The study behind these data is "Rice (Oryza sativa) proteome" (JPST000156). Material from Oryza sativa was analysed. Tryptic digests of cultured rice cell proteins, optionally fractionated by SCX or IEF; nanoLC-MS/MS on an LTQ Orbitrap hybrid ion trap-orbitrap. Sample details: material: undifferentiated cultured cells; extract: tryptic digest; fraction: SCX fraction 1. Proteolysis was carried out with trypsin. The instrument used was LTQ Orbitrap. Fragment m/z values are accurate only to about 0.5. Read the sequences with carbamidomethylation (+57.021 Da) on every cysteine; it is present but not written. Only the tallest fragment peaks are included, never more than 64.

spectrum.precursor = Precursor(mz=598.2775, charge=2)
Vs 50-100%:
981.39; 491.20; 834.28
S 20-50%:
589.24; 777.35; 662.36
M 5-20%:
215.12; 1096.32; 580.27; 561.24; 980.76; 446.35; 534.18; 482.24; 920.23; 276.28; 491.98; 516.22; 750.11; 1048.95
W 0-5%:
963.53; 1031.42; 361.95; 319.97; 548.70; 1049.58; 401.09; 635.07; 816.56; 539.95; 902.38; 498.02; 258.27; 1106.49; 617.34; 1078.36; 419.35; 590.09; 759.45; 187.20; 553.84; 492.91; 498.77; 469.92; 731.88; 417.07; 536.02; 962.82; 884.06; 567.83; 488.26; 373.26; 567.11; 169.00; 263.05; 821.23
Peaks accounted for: 215.12 (b2), 276.28 (y2), 361.95 (b3), 401.09 (b4-H2O), 446.35 (y4), 491.20 (y9²⁺), 516.22 (b5-H2O), 534.18 (b5), 548.70 (y10²⁺), 561.24 (y5), 589.24 (precursor-H2O²⁺), 617.34 (b6-H2O), 635.07 (b6), 662.36 (y6), 750.11 (b7), 777.35 (y7), 834.28 (y8), 902.38 (b9-H2O), 920.23 (b9), 963.53 (y9-H2O), 981.39 (y9), 1031.42 (b10-H2O), 1049.58 (b10), 1078.36 (y10-H2O), 1096.32 (y10)
Matches:
1) VDFGDTDGLEK, 99%
Mass error: -0.0 ppm | Explained intensity: 84% | Measured neutral mass: 1194.540 Da